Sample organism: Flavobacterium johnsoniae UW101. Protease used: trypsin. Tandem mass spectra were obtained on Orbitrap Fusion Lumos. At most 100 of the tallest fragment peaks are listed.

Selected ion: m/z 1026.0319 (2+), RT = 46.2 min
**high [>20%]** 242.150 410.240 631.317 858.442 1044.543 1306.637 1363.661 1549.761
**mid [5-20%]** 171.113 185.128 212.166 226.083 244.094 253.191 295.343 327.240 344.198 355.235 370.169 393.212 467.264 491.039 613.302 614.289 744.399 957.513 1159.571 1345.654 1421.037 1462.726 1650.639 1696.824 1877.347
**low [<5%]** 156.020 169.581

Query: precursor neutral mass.
That works out to 2050.049 Da: (m/z − 1.00728) × 2.

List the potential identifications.
GIALFSVGFDSVNIPSANSR (prob. 0.99)

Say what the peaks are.
171.113 is b(2), 185.128 is internal IA, 242.150 is b(3), 327.240 is a(4), 355.235 is b(4), 370.169 is internal PSAN, 613.302 is y(6)-H2O, 614.289 is y(6)-NH3, 631.317 is y(6), 744.399 is y(7), 858.442 is y(8), 957.513 is y(9), 1044.543 is y(10), 1159.571 is y(11), 1306.637 is y(12), 1345.654 is y(13)-H2O, 1363.661 is y(13), 1462.726 is y(14), 1549.761 is y(15), 1696.824 is y(16)

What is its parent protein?
Glyoxylate/hydroxypyruvate reductase B (Fjoh_1909, A5FIN4), residues 70 to 89.